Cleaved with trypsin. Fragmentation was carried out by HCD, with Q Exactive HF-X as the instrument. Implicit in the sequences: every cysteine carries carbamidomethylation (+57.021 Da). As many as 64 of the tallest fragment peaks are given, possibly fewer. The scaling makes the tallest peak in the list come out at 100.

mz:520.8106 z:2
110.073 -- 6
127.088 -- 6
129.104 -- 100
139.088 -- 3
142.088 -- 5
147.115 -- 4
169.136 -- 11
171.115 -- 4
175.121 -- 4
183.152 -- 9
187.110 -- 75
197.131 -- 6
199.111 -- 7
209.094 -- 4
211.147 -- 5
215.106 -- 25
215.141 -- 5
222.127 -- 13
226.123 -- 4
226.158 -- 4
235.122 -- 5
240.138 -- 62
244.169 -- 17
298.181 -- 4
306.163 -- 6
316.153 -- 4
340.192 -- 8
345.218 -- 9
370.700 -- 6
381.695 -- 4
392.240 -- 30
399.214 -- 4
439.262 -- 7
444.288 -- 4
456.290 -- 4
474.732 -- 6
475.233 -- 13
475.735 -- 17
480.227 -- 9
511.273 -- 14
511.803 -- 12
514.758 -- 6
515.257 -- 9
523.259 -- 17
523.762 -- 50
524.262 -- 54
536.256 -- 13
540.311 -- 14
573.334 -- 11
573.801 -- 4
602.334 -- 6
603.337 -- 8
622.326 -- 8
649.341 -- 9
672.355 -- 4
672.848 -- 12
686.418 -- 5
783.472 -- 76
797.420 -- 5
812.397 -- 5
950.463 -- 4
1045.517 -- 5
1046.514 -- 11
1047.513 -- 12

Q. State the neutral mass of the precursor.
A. The neutral mass is 1039.607 Da, from (m/z − 1.00728) × 2.

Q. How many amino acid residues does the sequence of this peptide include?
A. Length: 9 residues.

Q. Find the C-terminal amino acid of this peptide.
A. Lysine, K.

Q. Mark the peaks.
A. y1-H2O at 129.104; y7 at 783.472; b2-H2O at 240.138; y7²⁺ at 392.240; y2 at 244.169; int(PIEVT) at 540.311; prec-H2O²⁺ at 511.803; y5 at 573.334; y3 at 345.218; b6-NH3²⁺ at 340.192; int(PIEV) at 439.262; y6 at 686.418; y1 at 147.115; y2-H2O at 226.158; int(VTP) at 298.181; y8²⁺ at 456.290; y4 at 444.288

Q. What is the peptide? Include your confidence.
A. EKPIEVTPK 0.99

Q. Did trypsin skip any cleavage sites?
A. Zero missed sites.